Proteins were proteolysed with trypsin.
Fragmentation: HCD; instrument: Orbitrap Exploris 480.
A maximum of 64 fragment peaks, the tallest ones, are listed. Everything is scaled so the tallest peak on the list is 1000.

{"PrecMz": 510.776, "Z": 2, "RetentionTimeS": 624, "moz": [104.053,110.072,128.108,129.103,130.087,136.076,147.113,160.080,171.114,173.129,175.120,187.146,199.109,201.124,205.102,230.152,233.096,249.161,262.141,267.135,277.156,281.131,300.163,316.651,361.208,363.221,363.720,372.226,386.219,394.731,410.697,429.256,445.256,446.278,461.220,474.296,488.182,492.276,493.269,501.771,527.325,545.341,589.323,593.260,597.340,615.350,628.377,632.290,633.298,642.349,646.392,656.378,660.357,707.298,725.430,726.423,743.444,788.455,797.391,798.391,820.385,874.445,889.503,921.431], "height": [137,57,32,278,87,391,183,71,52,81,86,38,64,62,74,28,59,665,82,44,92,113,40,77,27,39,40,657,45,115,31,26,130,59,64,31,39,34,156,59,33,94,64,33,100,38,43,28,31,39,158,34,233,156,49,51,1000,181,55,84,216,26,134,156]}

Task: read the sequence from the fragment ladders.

The precursor ion at m/z 510.776 carries charge 2+, so its neutral mass is 1019.537 Da.

Reading the y ions from the C-terminus, with water plus a proton (19.018) as the start:
y1 147.113: +128.095 = K
y2 262.141: +115.028 = D
y3 361.208: +99.067 = V
y4 474.296: +113.088 = L/I
y5 589.323: +115.027 = D
y6 660.357: +71.034 = A
y7 788.455: +128.098 = K
y8 889.503: +101.048 = T
Between the last y ion and the whole peptide (MH+): 131.04 = M

The b-ion series, read from the N-terminus, with a start of 1.007 (one proton):
b2 233.096: +232.089 = a gap that fits M + T (order open)
b? 874.445: +641.349 = a stretch of undetermined residues
Final b -> MH+ less water: 128.09 = K

For the matched peptide, MTKADLVDK, the calculated mass is 1019.532 Da. The ladders do not distinguish L from I.

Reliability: near certain, 99%
Peak labels: {"104.053": "imm. M", "129.103": "y1-H2O", "130.087": "y1-NH3", "147.113": "y1", "205.102": "a2", "233.096": "b2", "262.141": "y2", "361.208": "y3", "386.219": "y7-NH3^2+", "394.731": "y7^2+", "445.256": "y8^2+", "474.296": "y4", "501.771": "p-H2O^2+", "589.323": "y5", "642.349": "y6-H2O", "660.357": "y6", "788.455": "y7", "874.445": "b8", "889.503": "y8"}